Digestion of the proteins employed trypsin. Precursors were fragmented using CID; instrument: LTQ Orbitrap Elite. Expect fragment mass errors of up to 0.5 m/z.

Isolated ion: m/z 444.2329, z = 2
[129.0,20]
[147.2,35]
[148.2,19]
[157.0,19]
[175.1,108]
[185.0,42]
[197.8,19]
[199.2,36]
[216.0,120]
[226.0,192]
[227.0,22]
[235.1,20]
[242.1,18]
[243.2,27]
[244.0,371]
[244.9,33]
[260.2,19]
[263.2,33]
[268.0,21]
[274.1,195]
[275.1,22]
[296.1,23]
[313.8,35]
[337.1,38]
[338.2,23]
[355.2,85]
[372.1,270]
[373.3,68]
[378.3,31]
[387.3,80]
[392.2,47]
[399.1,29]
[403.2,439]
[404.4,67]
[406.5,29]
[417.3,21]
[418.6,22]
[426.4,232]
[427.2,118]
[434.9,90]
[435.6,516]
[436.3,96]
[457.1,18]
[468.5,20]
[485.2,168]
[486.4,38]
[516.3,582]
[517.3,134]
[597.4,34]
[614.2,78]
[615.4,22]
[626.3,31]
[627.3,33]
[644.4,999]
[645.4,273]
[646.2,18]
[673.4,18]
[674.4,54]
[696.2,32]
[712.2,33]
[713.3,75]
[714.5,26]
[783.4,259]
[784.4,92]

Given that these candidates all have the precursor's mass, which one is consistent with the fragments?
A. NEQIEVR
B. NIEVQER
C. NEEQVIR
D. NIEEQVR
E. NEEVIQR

Answer: A
Matched ions (b and y): 11 for A, 3 for B, 6 for C, 6 for D and 6 for E.

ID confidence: 0.99
Ion assignments:
ion	m/z
y1	175.1
a2	216.0
b2-18	226.0
b2	244.0
y2	274.1
b3-17	355.2
b3	372.1
b3 iso1	373.3
y6^2	387.3
y3	403.2
y3 iso1	404.4
precursor-18^2	435.6
b4	485.2
b4 iso1	486.4
y4	516.3
y4 iso1	517.3
b5	614.2
y5-18	626.3
y5-17	627.3
y5	644.4
y5 iso1	645.4
b6-17	696.2
b6	713.3